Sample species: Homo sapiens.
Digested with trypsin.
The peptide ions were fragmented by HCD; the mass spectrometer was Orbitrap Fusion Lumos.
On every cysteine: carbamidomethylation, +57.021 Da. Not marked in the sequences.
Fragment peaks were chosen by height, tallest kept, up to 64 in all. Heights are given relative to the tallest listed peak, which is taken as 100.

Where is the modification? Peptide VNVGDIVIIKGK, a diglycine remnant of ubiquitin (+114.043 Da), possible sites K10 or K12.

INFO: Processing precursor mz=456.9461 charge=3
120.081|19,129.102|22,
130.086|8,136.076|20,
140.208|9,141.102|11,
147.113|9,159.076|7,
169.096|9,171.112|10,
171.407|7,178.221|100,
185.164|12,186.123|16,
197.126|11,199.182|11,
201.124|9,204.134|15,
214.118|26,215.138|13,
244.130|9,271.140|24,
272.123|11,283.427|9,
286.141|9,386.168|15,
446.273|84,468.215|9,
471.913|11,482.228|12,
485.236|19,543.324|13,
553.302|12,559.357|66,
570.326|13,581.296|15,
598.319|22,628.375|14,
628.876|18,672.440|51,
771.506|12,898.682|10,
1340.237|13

The modification lies on K10, hence VNVGDIVIIK(gg)GK. A modification at K10 accounts for y1 at 147.113 and y2 at 204.134, whereas one at K12 does not.

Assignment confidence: 99%
Assignments:
446.273 y3
559.357 y4
672.440 y5
214.118 b2
271.140 int(NVG)
598.319 b6
129.102 y1-H2O
485.236 b5
186.123 a2
204.134 y2
581.296 b6-NH3
386.168 int(NVGD)
570.326 a6
771.506 y6
272.123 int(VGD)
286.141 int(GDI)
147.113 y1
130.086 y1-NH3